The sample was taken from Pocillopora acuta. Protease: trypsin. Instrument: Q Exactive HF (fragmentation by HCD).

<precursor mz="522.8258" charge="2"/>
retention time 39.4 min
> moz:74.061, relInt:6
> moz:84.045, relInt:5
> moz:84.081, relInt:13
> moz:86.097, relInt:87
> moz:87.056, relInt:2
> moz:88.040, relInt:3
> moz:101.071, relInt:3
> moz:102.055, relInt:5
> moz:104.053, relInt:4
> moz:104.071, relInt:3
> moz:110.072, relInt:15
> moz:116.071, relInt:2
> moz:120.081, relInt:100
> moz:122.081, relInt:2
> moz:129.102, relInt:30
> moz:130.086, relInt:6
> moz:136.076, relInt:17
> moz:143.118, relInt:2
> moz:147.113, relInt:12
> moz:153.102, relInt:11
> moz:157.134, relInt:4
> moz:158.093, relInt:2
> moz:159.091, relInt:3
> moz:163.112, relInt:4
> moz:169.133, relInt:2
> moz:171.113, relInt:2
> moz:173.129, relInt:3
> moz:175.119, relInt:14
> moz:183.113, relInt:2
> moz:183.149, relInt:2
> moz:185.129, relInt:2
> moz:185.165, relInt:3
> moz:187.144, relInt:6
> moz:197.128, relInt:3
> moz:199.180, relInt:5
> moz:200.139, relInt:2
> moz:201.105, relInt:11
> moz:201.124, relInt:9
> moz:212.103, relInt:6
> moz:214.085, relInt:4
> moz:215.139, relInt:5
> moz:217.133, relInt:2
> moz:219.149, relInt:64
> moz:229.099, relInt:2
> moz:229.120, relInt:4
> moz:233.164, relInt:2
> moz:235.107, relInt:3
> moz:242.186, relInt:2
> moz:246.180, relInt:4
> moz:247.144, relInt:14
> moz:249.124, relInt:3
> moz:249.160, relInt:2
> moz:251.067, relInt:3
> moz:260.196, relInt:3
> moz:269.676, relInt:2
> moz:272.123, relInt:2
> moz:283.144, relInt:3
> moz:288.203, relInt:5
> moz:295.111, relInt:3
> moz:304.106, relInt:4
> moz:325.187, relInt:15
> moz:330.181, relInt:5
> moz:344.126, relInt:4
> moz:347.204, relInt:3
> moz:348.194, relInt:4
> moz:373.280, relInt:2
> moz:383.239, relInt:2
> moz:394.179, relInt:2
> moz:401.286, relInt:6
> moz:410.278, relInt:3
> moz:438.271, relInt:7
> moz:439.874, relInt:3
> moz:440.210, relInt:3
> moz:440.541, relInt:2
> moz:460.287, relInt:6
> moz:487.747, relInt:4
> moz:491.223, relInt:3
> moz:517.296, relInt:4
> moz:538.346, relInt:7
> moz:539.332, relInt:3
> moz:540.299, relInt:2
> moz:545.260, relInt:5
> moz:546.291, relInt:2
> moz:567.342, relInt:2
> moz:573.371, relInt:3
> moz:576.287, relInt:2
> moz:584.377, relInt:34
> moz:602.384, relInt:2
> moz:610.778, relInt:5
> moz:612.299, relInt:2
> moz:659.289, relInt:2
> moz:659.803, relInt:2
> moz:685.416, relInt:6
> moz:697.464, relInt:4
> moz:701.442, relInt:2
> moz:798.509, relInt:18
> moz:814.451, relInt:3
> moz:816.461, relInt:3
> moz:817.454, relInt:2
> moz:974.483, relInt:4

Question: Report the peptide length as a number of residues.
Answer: A total of 9 residues.

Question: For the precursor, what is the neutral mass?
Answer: (m/z − 1.00728) × 2 = 1043.637 Da.

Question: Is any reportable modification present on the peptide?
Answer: No.

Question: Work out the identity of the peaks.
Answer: 147.113: y1 | 260.196: y2 | 373.280: y3 | 584.377: y5 | 697.464: y6 | 798.509: y7 | 247.144: b2 | 348.194: b3 | 129.102: y1-H2O | 130.086: y1-NH3 | 242.186: y2-H2O | 330.181: b3-H2O | 219.149: a2 | 173.129: int. VT-CO | 183.113: int. VT-H2O | 187.144: int. TI-CO | 197.128: int. TI-H2O | 201.124: int. VT | 212.103: int. PN | 215.139: int. TI | 325.187: int. IPN | 438.271: int. IPNL | 74.061: immonium T | 84.081: immonium K-NH3 | 86.097: immonium L/I | 87.056: immonium N | 120.081: immonium F

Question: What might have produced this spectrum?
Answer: FVTIPNLIK, probability 99%

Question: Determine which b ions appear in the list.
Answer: b2 and b3.

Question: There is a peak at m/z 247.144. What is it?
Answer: The signal at m/z 247.144 is annotated b2: the first 2 residues (FV), charge 1+.

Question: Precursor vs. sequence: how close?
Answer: m/z calculated: 522.8262. Resulting error: -0.8 ppm.

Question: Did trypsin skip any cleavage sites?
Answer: None were missed.